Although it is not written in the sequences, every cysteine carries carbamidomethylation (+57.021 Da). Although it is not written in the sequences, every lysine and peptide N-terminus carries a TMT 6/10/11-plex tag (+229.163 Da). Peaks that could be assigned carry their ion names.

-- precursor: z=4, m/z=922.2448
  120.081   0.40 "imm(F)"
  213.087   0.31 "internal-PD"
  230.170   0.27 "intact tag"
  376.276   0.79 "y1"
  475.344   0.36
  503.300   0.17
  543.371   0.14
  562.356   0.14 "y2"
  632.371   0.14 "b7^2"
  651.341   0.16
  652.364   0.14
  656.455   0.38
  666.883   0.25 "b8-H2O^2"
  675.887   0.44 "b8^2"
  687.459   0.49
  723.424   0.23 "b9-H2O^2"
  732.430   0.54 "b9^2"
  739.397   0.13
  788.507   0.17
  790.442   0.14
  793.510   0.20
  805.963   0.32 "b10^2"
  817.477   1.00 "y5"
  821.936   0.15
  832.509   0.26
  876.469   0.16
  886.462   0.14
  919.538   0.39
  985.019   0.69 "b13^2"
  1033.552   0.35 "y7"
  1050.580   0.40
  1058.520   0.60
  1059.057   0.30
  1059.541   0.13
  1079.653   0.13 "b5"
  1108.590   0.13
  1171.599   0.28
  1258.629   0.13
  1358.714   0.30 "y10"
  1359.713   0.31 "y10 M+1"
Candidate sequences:
1) KEVYTPSSLFQDDFVIPDISEPGTWK, 90%
Formula: C163[13C]12H264N33[15N]3O50
Error: -0.9 ppm
Bonds covered: 11 of 25
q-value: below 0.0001

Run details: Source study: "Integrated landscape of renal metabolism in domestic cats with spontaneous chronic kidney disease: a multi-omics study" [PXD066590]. In terms of species, the sample is from Felis catus. The sample: material: kidney medulla. Proteolysis was carried out with trypsin. These spectra were measured on Orbitrap Fusion Lumos.